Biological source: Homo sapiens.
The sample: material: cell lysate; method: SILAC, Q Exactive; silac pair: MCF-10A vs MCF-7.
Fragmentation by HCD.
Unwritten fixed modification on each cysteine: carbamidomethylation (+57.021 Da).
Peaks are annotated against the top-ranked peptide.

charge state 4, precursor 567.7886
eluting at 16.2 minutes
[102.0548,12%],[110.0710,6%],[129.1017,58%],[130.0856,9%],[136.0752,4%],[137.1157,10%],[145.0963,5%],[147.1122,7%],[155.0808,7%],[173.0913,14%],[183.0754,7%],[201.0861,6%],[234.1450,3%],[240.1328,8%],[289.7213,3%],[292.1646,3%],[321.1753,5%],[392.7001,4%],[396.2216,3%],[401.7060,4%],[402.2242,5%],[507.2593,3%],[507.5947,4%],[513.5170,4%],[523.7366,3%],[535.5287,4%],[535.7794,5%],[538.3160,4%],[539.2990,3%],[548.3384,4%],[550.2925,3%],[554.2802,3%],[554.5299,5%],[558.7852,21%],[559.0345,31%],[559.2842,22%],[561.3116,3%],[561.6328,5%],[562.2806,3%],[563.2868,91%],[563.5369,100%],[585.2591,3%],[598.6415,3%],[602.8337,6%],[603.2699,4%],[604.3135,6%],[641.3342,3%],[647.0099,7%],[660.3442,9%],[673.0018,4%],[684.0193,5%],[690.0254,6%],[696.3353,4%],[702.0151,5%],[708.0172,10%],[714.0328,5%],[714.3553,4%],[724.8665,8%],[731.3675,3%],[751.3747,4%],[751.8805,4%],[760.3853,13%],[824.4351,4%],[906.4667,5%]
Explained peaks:
147.1122 → y1
234.1450 → y2
321.1753 → y3
548.3384 → y5
538.3160 → y9 2+
602.8337 → y10 2+
402.2242 → y10 3+
660.3442 → y11 2+
724.8665 → y12 2+
760.3853 → y13 2+
507.2593 → y13 3+
824.4351 → y14 2+
604.3135 → y15 3+
647.0099 → y16 3+
690.0254 → y17 3+
535.5287 → y18 4+
201.0861 → b2
708.0172 → b18 3+
129.1017 → y1-H2O
130.0856 → y1-NH3
751.3747 → y13-H2O 2+
183.0754 → b2-H2O
603.2699 → b5-H2O
731.3675 → b6-H2O
401.7060 → b7-H2O 2+
523.7366 → b9-H2O 2+
102.0548 → a1
173.0913 → a2
563.2868 → p-H2O 4+
563.5369 → p-NH3 4+
292.1646 → int. KY
136.0752 → immonium Y
507.5947 → y13 3+ iso1
535.7794 → y18 4+ iso1
751.8805 → y13-H2O 2+ iso1
Rank 1: EAEKYKAEDEKQRDKVSSK, 0.99
Formula: C95H158N28O36; Monoisotopic mass: 2267.1394 Da; Cleavages seen: 14 of 18; Protein match: Heat shock cognate 71 kDa protein (HSPA8, P11142); Location: 521-539